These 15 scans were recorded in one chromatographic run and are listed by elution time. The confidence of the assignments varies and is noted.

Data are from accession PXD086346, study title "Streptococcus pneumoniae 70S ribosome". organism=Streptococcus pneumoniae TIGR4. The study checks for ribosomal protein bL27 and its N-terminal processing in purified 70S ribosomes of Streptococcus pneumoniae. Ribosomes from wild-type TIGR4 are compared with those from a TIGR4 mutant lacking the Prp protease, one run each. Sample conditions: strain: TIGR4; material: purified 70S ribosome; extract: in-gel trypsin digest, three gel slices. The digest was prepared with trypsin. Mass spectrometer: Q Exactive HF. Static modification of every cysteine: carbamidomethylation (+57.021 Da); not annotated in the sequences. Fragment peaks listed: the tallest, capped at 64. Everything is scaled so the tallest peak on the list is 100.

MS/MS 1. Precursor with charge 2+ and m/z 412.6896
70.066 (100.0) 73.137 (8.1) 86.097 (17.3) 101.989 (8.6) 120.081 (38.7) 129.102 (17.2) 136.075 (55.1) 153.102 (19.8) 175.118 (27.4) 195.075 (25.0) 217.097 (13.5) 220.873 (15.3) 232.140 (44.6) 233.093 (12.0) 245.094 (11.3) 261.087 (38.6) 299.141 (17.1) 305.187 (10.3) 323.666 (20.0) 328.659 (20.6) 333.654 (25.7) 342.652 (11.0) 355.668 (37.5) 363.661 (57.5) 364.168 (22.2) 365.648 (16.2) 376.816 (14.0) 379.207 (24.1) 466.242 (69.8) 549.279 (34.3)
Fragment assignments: 175.118 y1+, 232.140 y2+, 379.207 y3+, 466.242 y4+, 355.668 y6++, 549.279 y5-CH4SO+, 323.666 y6-CH4SO++, 195.075 b2-NH3+, 245.094 PM[Oxidation] internal, 70.066 imm(P), 120.081 imm(F)
First choice: NPM[Oxidation]SFGR (confidence 99%)
Bonds covered: 5 of 6; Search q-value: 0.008

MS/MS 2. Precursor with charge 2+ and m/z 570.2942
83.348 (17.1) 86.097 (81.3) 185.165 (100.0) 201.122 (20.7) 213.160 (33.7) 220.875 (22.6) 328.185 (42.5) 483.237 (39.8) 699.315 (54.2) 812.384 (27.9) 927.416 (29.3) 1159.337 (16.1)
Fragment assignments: 483.237 y4+, 699.315 y6+, 812.384 y7+, 927.416 y8+, 213.160 b2+, 328.185 b3+, 185.165 a2+, 201.122 IS internal, 86.097 imm(L/I)
First choice: VIDISEHNGR (confidence 90%)
Bonds covered: 4 of 9; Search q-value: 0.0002

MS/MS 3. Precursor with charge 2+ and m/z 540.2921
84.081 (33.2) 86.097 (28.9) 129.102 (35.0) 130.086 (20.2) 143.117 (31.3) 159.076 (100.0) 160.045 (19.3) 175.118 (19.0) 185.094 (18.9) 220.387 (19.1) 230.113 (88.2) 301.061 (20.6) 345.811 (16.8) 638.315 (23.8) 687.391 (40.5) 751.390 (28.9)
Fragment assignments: 638.315 y6+, 751.390 y7+, 159.076 b2+, 230.113 b3+, 129.102 y1-H2O+, 130.086 y1-NH3+, 84.081 imm(K-NH3), 86.097 imm(L/I)
First choice: TGAVLSM[Oxidation]SGIK (confidence 45%) or TGAVLSM[Oxidation]SGLK (confidence 45%)

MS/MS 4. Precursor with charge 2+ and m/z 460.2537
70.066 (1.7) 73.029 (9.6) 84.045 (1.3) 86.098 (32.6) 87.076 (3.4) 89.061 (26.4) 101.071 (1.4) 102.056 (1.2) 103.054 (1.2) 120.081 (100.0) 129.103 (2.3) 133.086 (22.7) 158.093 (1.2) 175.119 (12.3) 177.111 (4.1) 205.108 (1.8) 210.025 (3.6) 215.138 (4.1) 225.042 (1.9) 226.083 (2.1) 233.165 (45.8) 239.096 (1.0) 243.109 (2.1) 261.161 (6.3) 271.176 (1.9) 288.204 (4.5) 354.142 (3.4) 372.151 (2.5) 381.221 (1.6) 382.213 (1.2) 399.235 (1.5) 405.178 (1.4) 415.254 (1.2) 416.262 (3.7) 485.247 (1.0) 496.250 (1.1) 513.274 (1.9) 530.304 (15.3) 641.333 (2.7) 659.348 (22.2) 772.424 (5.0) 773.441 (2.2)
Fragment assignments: 175.119 y1+, 288.204 y2+, 416.262 y3+, 530.304 y4+, 659.348 y5+, 261.161 b2+, 158.093 y1-NH3+, 271.176 y2-NH3+, 399.235 y3-NH3+, 513.274 y4-NH3+, 641.333 y5-H2O+, 233.165 a2+, 243.109 NQ internal, 354.142 ENQ-H2O internal, 372.151 ENQ internal, 84.045 imm(E-H2O), 86.098 imm(L/I), 101.071 imm(Q), 102.056 imm(E), 120.081 imm(F)
First choice: FLENQIR (confidence 99%)
Bonds covered: 5 of 6; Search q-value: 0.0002

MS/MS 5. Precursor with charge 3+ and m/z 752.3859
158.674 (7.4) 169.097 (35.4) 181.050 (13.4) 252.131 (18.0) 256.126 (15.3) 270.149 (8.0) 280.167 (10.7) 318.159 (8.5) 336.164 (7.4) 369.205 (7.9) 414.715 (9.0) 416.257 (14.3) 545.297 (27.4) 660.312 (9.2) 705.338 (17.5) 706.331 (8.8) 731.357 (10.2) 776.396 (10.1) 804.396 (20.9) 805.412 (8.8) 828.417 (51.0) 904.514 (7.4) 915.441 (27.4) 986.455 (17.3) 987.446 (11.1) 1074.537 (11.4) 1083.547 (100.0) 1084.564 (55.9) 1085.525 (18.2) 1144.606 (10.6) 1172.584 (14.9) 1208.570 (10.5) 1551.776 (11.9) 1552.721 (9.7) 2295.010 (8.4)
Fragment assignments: 416.257 y3+, 545.297 y4+, 731.357 y6+, 828.417 y7+, 414.715 y7++, 915.441 y8+, 1083.547 y10+, 1551.776 y15+, 776.396 y15++, 169.097 b2+, 270.149 b3+, 1172.584 b12+, 252.131 b3-H2O+, 1144.606 a12+, 256.126 PAS internal, 336.164 PTH internal
First choice: APTVPTHPSQGVPASPADEIQR (confidence 90%)
Bonds covered: 9 of 21; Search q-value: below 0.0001

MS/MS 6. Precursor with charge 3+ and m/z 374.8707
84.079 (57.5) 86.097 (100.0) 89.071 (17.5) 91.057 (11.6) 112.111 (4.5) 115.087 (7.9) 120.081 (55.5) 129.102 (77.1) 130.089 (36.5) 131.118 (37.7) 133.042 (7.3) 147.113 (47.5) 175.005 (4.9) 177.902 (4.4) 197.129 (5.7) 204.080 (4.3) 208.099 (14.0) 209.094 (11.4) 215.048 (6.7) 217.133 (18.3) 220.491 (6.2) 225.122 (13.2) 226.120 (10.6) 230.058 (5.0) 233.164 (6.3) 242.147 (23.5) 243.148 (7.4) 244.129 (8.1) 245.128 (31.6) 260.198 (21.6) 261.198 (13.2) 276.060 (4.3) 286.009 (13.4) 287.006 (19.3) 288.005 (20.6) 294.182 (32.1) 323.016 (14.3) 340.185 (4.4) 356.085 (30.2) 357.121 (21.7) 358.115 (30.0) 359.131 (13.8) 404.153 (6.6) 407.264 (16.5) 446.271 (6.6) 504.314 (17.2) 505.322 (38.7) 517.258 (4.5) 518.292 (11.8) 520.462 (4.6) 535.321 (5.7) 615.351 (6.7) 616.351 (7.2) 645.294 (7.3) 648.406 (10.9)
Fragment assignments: 147.113 y1+, 294.182 y2+, 407.264 y3+, 535.321 y4+, 648.406 y5+, 446.271 y7++, 129.102 y1-H2O+, 518.292 y4-NH3+, 204.080 a2+, 86.097 imm(L/I), 120.081 imm(F), 133.042 imm(C(cam))
First choice: ACDKIQIFK (confidence 99%)
Bonds covered: 6 of 8; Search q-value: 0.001

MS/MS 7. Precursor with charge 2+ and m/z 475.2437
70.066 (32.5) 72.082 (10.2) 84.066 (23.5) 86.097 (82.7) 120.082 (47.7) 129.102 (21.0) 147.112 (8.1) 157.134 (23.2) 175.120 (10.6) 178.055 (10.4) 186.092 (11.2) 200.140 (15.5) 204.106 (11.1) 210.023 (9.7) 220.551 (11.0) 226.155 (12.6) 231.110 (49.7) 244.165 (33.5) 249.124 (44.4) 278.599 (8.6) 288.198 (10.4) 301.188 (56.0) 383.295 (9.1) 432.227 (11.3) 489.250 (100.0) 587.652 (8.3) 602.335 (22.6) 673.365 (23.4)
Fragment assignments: 147.112 y1+, 244.165 y2+, 301.188 y3+, 432.227 y4+, 489.250 y5+, 602.335 y6+, 673.365 y7+, 129.102 y1-H2O+, 226.155 y2-H2O+, 249.124 a2+, 70.066 imm(P), 86.097 imm(L/I), 120.082 imm(F)
First choice: EFAIGMGPK (confidence 99%)
Bonds covered: 7 of 8; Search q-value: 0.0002

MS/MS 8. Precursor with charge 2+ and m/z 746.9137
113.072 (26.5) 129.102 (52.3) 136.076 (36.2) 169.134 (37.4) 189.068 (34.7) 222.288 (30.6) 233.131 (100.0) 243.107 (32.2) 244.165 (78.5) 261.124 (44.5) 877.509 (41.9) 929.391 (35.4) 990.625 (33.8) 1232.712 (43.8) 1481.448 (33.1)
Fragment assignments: 244.165 y2+, 877.509 y7+, 1232.712 y10+, 261.124 b2+, 129.102 y1-H2O+, 233.131 a2+, 243.107 NQ internal, 136.076 imm(Y)
First choice: M[Oxidation]INQIYQLTKPK (confidence 90%)
Bonds covered: 3 of 11; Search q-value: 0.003

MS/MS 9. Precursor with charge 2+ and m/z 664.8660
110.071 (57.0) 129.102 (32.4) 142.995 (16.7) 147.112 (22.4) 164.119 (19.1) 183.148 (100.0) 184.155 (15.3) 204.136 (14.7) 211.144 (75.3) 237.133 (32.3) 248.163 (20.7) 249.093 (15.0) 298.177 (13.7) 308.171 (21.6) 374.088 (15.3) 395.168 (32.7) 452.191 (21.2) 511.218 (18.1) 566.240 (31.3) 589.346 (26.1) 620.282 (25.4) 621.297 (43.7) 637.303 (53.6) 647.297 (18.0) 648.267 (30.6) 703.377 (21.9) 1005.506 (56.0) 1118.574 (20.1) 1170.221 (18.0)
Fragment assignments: 147.112 y1+, 248.163 y2+, 589.346 y5+, 703.377 y6+, 1005.506 y9+, 1118.574 y10+, 211.144 b2+, 129.102 y1-H2O+, 183.148 a2+, 298.177 PLS internal
First choice: LPLSSQNPMLTK (confidence 99%)
Bonds covered: 6 of 11; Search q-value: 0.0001

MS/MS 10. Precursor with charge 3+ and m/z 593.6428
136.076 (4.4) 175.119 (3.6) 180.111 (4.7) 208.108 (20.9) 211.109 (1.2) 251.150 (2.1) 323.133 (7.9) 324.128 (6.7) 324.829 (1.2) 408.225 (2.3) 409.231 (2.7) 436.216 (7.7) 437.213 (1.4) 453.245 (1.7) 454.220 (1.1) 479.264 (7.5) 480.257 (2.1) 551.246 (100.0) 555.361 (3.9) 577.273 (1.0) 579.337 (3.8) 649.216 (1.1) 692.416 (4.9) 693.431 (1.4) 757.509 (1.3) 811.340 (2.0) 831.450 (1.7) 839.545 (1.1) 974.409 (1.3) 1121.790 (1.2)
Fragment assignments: 175.119 y1+, 409.231 y3+, 579.337 y5+, 692.416 y6+, 453.245 b4+, 974.409 b8+, 436.216 b4-NH3+, 551.246 b5-NH3+, 136.076 imm(Y)
First choice: IPNQDENYILVAPHR (confidence 90%)
Bonds covered: 6 of 14; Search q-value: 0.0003

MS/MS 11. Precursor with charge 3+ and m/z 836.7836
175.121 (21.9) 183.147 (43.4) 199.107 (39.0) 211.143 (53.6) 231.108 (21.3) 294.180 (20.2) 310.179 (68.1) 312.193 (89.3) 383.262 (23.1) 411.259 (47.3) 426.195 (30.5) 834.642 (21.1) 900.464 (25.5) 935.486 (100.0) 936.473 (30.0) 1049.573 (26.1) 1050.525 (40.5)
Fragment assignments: 310.179 y2+, 935.486 y8+, 199.107 b2+, 312.193 b3+, 411.259 b4+, 294.180 b3-H2O+, 211.143 PI internal
First choice: TPIVLAGTVDVEHQLPSVNIDYK (confidence 60%)

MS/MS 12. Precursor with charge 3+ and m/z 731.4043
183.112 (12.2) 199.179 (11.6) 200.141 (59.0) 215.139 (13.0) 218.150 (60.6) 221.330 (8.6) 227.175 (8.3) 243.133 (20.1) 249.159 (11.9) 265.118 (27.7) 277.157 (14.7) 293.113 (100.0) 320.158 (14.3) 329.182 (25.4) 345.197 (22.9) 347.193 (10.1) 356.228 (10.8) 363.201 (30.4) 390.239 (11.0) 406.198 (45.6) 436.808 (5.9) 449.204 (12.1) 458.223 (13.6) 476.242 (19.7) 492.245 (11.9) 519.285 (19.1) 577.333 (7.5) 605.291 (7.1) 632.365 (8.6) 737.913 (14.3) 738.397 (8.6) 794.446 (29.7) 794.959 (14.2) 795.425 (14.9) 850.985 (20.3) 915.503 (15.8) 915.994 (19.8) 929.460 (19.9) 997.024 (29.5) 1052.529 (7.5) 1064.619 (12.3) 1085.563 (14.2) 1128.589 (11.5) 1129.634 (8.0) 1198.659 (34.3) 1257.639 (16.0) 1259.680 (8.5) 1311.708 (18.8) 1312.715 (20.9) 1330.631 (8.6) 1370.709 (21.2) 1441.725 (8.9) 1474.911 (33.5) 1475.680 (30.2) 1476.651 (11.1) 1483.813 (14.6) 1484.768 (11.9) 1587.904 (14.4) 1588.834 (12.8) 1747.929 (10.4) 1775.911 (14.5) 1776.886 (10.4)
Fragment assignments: 218.150 y2+, 347.193 y3+, 476.242 y4+, 929.460 y8+, 1085.563 y9+, 1198.659 y10+, 1311.708 y11+, 794.446 y13++, 850.985 y14++, 915.503 y15++, 997.024 y16++, 200.141 b2+, 363.201 b3+, 492.245 b4+, 632.365 b10++, 737.913 b12++, 1587.904 b13+, 329.182 y3-H2O+, 458.223 y4-H2O+, 183.112 b2-NH3+, 345.197 b3-H2O+, 199.179 IL-CO internal, 215.139 EI-CO internal, 227.175 IL internal, 243.133 EI internal, 249.159 LY-CO internal, 265.118 YE-CO internal, 277.157 LY internal, 293.113 YE internal, 390.239 ILY internal, 406.198 YEI internal, 519.285 YEIL internal, 1312.715 y11+ isotope
First choice: AKYEILYIIRPNIEEEAK (confidence 99%)
Bonds covered: 13 of 17; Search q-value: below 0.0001

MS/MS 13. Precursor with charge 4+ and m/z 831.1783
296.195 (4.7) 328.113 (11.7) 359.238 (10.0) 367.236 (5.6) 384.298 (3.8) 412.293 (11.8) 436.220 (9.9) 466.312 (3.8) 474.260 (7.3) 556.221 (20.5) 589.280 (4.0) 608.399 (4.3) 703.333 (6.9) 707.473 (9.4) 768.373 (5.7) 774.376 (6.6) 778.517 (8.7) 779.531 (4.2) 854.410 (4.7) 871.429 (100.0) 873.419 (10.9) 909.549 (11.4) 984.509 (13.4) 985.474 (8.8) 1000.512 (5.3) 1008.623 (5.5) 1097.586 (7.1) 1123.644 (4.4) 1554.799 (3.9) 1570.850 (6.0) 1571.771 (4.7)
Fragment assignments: 359.238 y3+, 474.260 y4+, 703.333 y6+, 774.376 y7+, 871.429 y8+, 436.220 y8++, 984.509 y9+, 1097.586 y10+, 412.293 b4+, 707.473 b7+, 778.517 b8+, 854.410 y8-NH3+, 296.195 b6-NH3++, 384.298 a4+, 328.113 DPD internal, 367.236 GIPV internal, 556.221 PDDID internal
First choice: KLGIPVVAM[Oxidation]VDTNTDPDDIDVIIPANDDAIR (confidence 85%) or KLGIPVVAMVDTNTDP[Oxidation]DDIDVIIPANDDAIR (confidence 5%)
Bonds covered: 10 of 30; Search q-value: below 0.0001

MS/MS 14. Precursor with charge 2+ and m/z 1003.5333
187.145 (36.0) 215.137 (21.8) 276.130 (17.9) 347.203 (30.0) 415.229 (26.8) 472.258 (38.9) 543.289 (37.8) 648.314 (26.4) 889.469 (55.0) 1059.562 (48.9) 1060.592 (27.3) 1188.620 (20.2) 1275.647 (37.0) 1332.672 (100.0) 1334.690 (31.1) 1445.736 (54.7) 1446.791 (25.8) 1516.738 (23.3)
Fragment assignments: 347.203 y3+, 889.469 y9+, 1059.562 y11+, 1188.620 y12+, 1275.647 y13+, 1332.672 y14+, 1445.736 y15+, 215.137 b2+, 472.258 b5-H2O+, 543.289 b6-H2O+, 187.145 a2+, 276.130 FGA internal
First choice: TIFGAALGSEGLGALVSDTAR (confidence 90%)
Bonds covered: 8 of 20; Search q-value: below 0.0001

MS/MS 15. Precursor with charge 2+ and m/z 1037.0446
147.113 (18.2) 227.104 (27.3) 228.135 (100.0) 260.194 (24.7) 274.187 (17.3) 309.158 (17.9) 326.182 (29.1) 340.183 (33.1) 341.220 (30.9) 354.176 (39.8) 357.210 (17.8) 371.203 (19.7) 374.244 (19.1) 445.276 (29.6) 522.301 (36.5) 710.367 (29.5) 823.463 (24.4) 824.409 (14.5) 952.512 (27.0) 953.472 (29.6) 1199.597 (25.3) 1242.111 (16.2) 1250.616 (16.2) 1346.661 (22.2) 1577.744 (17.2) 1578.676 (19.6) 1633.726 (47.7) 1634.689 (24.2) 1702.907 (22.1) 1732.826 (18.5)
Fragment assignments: 147.113 y1+, 260.194 y2+, 374.244 y3+, 445.276 y4+, 1250.616 y11+, 1702.907 y15+, 371.203 b4+, 823.463 b8+, 952.512 b9+, 357.210 y3-NH3+, 1346.661 y12-NH3+, 354.176 b4-NH3+
First choice: KGANPELIEMFNNGLANLK (confidence 90%)
Bonds covered: 7 of 18; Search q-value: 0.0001
Another precursor seems to contribute: VQLVGDDFFVTNTDYLAR, 2+, precursor 1037.02. Ions: 228.135 b2+, 341.220 b3+, 522.301 y4+, 953.472 y8+, 1199.597 y10+, 1732.826 y15+